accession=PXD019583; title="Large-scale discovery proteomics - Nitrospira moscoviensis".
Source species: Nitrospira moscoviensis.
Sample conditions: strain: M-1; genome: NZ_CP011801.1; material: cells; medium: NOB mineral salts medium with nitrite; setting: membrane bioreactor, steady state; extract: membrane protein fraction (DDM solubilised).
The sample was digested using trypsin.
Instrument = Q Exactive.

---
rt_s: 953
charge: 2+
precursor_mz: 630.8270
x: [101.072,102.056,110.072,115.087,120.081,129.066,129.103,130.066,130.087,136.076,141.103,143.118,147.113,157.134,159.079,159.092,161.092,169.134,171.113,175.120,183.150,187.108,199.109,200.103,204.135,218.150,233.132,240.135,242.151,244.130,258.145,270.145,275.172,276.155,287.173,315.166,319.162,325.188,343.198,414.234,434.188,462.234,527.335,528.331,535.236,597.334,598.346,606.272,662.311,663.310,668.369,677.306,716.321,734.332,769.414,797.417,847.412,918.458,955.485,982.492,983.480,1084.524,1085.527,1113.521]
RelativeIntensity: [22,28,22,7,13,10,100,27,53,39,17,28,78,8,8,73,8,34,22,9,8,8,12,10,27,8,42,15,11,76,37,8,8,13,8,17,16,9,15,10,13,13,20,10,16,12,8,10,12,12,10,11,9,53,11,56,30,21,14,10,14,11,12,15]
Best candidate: SGVVALGAATDDGK, 99%
Intensity explained: 42%
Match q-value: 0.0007
Protein: Alanine--tRNA ligase (alaS, A0A0K2GD80)
Species: Nitrospira moscoviensis
Neutral mass: 1259.639 Da
Explained peaks: y1 147.113, y2 204.135, y3 319.162, y4 434.188, y5 535.236, y6 606.272, y7 677.306, y8 734.332, y9 847.412, y10 918.458, b3 244.130, b4 343.198, b5 414.234, y1-H2O 129.103, y1-NH3 130.087, y2-NH3 187.108, y8-H2O 716.321, b4-H2O 325.188, GAA internal 200.103, ALG internal 242.151